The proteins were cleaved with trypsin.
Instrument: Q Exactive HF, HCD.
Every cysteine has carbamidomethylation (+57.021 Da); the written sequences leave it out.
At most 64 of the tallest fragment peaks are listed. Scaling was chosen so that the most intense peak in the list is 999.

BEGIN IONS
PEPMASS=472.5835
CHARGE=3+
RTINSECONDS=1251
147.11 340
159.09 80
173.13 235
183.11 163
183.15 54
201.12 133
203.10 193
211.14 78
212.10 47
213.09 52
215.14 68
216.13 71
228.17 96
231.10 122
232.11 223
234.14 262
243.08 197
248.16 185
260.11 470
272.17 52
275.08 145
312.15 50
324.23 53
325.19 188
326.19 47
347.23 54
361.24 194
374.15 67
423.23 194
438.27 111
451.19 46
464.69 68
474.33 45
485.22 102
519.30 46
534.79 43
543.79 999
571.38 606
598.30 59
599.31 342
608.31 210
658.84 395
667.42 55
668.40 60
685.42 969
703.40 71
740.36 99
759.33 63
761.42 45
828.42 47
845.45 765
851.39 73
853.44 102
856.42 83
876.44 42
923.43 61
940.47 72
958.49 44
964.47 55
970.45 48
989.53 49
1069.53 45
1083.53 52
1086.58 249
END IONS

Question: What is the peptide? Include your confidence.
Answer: VTEPLDREEISK (secure)

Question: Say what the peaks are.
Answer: 543.79 [y9^2]; 658.84 [y11^2]; 599.31 [y10-18^2]; 147.11 [y1]; 234.14 [y2]; 1086.58 [y9]; 173.13 [a2]; 608.31 [y10^2]; 183.11 [b2-18]; 201.12 [b2]; 740.36 [int. PLDREE]; 940.47 [b8]; 216.13 [y2-18]; 347.23 [y3]; 312.15 [b3-18]; 989.53 [y8]; 761.42 [y6]; 534.79 [y9-18^2]; 876.44 [y7]
Probable co-eluting peptide: VCNPIITK/2 at m/z 472.77, with 248.16 [y2]; 260.11 [b2]; 361.24 [y3]; 374.15 [b3]; 474.33 [y4]; 571.38 [y5]; 685.42 [y6]; 845.45 [y7]